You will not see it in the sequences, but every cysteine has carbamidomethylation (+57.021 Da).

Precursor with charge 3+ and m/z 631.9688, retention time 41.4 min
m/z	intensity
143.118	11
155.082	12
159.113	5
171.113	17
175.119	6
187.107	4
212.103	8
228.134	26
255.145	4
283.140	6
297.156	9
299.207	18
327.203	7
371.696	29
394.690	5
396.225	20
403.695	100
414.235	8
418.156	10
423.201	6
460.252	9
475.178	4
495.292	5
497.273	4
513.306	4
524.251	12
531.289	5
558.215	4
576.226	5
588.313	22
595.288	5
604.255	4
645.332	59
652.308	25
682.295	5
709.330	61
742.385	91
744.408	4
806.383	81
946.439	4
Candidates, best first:
* VAGVSVTSNDGTPGGATTM[Oxidation]R (99%)
Formula: C75H128N24O31S | Calculated mass: 1892.8898 Da | Error: -2.8 ppm | Share of listed intensity explained: 95% | Bond coverage: 12 of 19 | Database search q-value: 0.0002 | From protein: Outer membrane protein (PBR_0332, D8DXY3) | Protein positions: 148-167 | Stretches of unproven order: V1-A2, T7-T12, T18-M19
Ion assignments:
143.118	11	a2+
155.082	12	internal-PG
159.113	5	internal-VS-CO
171.113	17	b2+
175.119	6	y1+
187.107	4	internal-VS
212.103	8	y3++
228.134	26	b3+
255.145	4	none
283.140	6	internal-PGGA
297.156	9	none
299.207	18	a4+
327.203	7	b4+
371.696	29	y8-CH4SO++
394.690	5	y8-H2O++
396.225	20	b5-H2O+
403.695	100	y8++
414.235	8	b5+
418.156	10	internal-TSND
423.201	6	y3+
460.252	9	y4-CH4SO+
475.178	4	none
495.292	5	b6-H2O+
497.273	4	none
513.306	4	b6+
524.251	12	y4+
531.289	5	y5-CH4SO+
558.215	4	none
576.226	5	none
588.313	22	y6-CH4SO+
595.288	5	y5+
604.255	4	none
645.332	59	y7-CH4SO+
652.308	25	y6+
682.295	5	y14-H2O++
709.330	61	y7+
742.385	91	y8-CH4SO+
744.408	4	none
806.383	81	y8+
946.439	4	y10-H2O+

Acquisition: The sample is from Segatella baroniae B14. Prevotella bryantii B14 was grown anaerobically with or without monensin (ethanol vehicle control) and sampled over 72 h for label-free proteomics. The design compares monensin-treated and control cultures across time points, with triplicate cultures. Conditions of this sample: strain: B14; material: cells; medium: M2-B. Enzyme: trypsin. For these measurements the instrument was Q Exactive HF and fragmentation was done by HCD.